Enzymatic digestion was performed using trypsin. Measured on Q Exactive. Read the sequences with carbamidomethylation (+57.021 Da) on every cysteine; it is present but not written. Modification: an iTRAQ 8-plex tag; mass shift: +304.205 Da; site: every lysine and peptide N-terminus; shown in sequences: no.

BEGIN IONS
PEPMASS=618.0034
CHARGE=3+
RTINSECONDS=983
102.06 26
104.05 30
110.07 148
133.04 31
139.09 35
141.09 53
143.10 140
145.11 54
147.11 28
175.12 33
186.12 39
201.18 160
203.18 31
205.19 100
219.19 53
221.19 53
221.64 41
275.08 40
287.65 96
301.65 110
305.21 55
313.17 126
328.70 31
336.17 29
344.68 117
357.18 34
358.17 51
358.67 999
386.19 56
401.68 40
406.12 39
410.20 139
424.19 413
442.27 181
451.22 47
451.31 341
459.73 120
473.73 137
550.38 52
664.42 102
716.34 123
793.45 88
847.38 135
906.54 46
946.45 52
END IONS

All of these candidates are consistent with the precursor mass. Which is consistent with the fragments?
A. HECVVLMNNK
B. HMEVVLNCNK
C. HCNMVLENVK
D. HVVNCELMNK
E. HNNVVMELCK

C, i.e. HCNMVLENVK. b and y ions that find a matching peak: 3 for A, 3 for B, 13 for C, 3 for D and 3 for E.

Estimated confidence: very strong
Fragment assignments: 358.67 is b3(2+), 424.19 is b4(2+), 451.31 is y1, 442.27 is b1, 110.07 is imm(H), 473.73 is b5(2+), 847.38 is b4, 716.34 is b3, 301.65 is b2(2+), 664.42 is y3, 793.45 is y4, 305.21 is tag ion, 550.38 is y2, 946.45 is b5, 906.54 is y5, 221.64 is b1(2+), 275.08 is int CN, 406.12 is int CNM, 133.04 is imm(C(cam)), 104.05 is imm(M), 102.06 is imm(E)